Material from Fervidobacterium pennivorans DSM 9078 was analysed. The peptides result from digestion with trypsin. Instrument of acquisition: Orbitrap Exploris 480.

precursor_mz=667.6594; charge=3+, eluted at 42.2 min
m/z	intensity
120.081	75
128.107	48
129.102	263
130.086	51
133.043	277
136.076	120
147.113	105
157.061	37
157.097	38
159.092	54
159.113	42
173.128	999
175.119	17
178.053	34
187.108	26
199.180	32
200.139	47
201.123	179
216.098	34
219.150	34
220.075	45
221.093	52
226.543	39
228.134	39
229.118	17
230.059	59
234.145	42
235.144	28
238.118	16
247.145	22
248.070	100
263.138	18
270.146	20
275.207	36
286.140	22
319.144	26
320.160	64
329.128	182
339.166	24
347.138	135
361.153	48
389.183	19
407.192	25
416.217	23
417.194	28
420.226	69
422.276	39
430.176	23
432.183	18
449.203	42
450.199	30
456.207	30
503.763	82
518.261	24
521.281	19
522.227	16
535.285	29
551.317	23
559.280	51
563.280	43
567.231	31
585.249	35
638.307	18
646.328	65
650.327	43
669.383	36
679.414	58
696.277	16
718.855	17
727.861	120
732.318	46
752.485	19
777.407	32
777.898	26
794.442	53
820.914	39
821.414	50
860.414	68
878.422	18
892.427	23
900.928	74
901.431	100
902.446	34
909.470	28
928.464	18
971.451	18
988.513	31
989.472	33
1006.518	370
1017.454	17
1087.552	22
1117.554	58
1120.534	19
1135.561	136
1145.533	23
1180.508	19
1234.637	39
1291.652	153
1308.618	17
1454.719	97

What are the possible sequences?
* SIC[Carbamidomethyl]SVYGVEPDDKEFKK, probability 0.99

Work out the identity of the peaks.
147.11 y1 +K
275.21 y2 +K
422.28 y3 +F
551.32 y4 +E
679.41 y5 +K
794.44 y6 +D
909.47 y7 +D
1006.52 y8 +P
503.76 y8++
1135.56 y9 +E
1234.64 y10 +V
1291.65 y11 +G
646.33 y11++
1454.72 y12 +Y
727.86 y12++
820.91 y14++ +SV
900.93 y15++ +C[Carbamidomethyl]
201.12 b2 +SI
361.15 b3 +C[Carbamidomethyl]
129.10 y1-H2O
130.09 y1-NH3
988.51 y8-H2O
1117.55 y9-H2O
559.28 y9-H2O++
718.86 y12-H2O++
430.18 b4-H2O
173.13 a2
157.10 int GV
159.11 int SV-CO
187.11 int SV
220.08 int C[Carbamidomethyl]S-CO
221.09 int YG
229.12 int VE
230.06 int C[Carbamidomethyl]S-H2O
235.14 int VY-CO
248.07 int C[Carbamidomethyl]S
263.14 int VY
286.14 int GVE
320.16 int VYG
329.13 int C[Carbamidomethyl]SV-H2O
347.14 int C[Carbamidomethyl]SV
407.19 int SVYG
449.20 int YGVE
456.21 int PDDK
585.25 int PDDKE
732.32 int PDDKEF
120.08 Imm-F
133.04 Imm-C(cam)
136.08 Imm-Y
821.41 y14++ M+1
901.43 y15++ M+1

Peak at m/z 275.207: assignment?
At m/z 275.207 the ion is y2, which denotes the last 2 residues (KK), charge 1+.

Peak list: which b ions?
b2 and b3.

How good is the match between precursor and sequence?
The deviation from the calculated m/z of 667.6593 is +0.1 ppm.

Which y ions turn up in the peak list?
y1, y2, y3, y4, y5, y6, y7, y8, y9, y10, y11, y12, y14 and y15.